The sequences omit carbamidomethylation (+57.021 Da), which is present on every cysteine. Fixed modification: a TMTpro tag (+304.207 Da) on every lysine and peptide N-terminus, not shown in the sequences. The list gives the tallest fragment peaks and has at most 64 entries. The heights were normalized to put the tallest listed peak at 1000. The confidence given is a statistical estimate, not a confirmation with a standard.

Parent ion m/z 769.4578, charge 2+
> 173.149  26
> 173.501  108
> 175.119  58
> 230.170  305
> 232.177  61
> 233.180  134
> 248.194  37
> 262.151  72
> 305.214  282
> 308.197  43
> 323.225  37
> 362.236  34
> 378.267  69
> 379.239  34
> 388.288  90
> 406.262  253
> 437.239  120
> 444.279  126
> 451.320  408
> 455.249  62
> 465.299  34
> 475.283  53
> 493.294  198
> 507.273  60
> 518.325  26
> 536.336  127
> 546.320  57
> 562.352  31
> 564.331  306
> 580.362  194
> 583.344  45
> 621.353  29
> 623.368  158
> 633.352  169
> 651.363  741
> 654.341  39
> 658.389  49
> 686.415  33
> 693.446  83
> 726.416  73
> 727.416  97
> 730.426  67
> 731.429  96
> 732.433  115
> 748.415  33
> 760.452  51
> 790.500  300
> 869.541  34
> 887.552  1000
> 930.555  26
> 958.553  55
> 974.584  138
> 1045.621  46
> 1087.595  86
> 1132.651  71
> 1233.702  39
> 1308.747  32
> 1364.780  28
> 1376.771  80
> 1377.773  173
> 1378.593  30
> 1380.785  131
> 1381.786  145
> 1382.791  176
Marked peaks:
m/z 451.320: y1 +K
m/z 580.362: y2 +E
m/z 693.446: y3 +L
m/z 790.500: y4 +P
m/z 887.552: y5 +P
m/z 444.279: y5²⁺
m/z 974.584: y6 +S
m/z 1045.621: y7 +A
m/z 1132.651: y8 +S
m/z 406.262: b1 +T
m/z 493.294: b2 +S
m/z 564.331: b3 +A
m/z 651.363: b4 +S
m/z 748.415: b5 +P
m/z 958.553: b7 +PL
m/z 1087.595: b8 +E
m/z 562.352: y2-H2O
m/z 869.541: y5-H2O
m/z 475.283: b2-H2O
m/z 546.320: b3-H2O
m/z 633.352: b4-H2O
m/z 378.267: a1
m/z 465.299: a2
m/z 536.336: a3
m/z 623.368: a4
m/z 930.555: a7
m/z 760.452: precursor-H2O²⁺
m/z 308.197: internal-PPL
m/z 437.239: internal-PPLE
m/z 305.214: tag ion
Peptide call: TSASPPLEK [0.99]
Mods: only the fixed ones; Formula: C56[13C]14H118N12[15N]4O21; Calculated mass: 1536.9009 Da; Matched intensity: 67%; Bonds covered: 8 of 8; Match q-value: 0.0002; Stretches of unproven order: none

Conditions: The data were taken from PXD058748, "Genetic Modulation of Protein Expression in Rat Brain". In terms of species, the sample is from Rattus norvegicus. Digestion of the proteins employed trypsin. The fragmentation method was HCD, and the measurements were made on Orbitrap Fusion.